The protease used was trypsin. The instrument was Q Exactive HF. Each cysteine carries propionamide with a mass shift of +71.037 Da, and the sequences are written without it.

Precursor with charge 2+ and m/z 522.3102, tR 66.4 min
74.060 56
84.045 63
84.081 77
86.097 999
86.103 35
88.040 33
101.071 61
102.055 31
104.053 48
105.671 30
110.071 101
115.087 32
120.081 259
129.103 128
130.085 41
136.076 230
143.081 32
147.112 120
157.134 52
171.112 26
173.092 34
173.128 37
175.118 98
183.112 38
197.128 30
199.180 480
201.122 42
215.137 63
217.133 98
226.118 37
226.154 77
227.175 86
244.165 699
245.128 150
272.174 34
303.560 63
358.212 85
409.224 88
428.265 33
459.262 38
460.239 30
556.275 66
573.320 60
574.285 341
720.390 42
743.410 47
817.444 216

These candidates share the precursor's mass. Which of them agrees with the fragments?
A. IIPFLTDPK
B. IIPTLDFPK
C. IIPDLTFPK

A, which is IIPFLTDPK.

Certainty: 0.99
Annotation: 147.112 [y1], 244.165 [y2], 460.239 [y4], 573.320 [y5], 720.390 [y6], 817.444 [y7], 409.224 [y7^2], 227.175 [b2], 129.103 [y1-H2O], 130.085 [y1-NH3], 226.154 [y2-H2O], 199.180 [a2], 197.128 [internal LT-H2O], 215.137 [internal LT], 217.133 [internal PF-CO], 245.128 [internal PF], 358.212 [internal IPF], 459.262 [internal PFLT], 574.285 [internal PFLTD], 74.060 [immonium T], 84.081 [immonium K-NH3], 86.097 [immonium L/I], 88.040 [immonium D], 120.081 [immonium F]